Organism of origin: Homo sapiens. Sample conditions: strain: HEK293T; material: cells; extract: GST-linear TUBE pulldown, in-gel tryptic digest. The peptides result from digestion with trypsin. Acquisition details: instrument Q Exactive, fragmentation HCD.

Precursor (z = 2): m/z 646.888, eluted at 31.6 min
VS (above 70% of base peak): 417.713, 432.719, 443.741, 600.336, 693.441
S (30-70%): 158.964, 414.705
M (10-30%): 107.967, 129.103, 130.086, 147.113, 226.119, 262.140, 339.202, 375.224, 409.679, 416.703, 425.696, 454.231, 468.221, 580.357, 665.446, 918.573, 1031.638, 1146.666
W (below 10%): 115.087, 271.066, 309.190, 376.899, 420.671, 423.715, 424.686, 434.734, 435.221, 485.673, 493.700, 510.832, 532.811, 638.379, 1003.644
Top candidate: KRIE[Dehydrated]AIPQIDK
Assignment confidence: favoured, 80%
Measured neutral mass: 1291.761 Da
Peak identities: y1-H2O at 129.103, y1-NH3 at 130.086, y1 at 147.113, y2 at 262.140, internal IPQ at 339.202, y3 at 375.224, internal PQID at 454.231, b5 at 580.357, y5 at 600.336, prec-NH3++ at 638.379, a6 at 665.446, b6 at 693.441, a9 at 1003.644, b9 at 1031.638, b10 at 1146.666